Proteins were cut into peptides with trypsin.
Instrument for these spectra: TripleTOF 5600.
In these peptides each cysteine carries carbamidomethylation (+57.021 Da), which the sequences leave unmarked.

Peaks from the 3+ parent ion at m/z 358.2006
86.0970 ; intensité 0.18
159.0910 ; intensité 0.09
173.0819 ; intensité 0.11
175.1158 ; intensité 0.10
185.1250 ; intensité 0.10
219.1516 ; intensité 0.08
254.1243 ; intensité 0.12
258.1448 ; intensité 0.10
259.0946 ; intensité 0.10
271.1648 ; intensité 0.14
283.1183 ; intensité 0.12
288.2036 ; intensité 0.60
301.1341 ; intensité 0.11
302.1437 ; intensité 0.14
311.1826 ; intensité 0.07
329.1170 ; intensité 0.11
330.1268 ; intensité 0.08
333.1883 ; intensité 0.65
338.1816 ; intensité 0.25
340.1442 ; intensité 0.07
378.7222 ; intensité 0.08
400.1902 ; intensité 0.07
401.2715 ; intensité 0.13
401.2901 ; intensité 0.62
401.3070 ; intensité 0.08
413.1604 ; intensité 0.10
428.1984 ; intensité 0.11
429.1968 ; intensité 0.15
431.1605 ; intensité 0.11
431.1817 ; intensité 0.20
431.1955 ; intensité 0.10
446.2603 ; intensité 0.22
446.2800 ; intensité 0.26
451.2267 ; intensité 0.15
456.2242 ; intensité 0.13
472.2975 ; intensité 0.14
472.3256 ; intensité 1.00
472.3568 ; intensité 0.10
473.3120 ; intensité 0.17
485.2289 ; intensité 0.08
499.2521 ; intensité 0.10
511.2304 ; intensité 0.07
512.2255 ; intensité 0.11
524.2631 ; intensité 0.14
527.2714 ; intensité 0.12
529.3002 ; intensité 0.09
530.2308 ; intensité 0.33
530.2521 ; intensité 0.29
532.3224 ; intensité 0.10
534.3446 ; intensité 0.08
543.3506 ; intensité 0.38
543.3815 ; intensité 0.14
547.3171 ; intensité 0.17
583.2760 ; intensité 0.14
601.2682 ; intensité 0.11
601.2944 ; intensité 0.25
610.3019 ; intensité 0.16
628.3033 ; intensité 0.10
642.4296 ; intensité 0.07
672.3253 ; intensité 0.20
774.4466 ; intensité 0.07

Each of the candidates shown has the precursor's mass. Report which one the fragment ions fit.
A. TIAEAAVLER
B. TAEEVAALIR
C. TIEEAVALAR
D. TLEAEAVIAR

The answer is TAEEVAALIR, option B. A count of matched b and y ions gives 1 for A, 10 for B, 1 for C and 1 for D.

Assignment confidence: 85%
Peaks accounted for: 175.12 = y1 +R; 288.20 = y2 +I; 401.29 = y3 +L; 472.33 = y4 +A; 543.35 = y5 +A; 642.43 = y6 +V; 431.18 = b4; 530.25 = b5 +V; 601.29 = b6 +A; 672.33 = b7 +A; 413.16 = b4-H2O; 512.23 = b5-H2O; 583.28 = b6-H2O; 259.09 = int. EE; 429.20 = int. AEEV; 86.10 = immonium L/I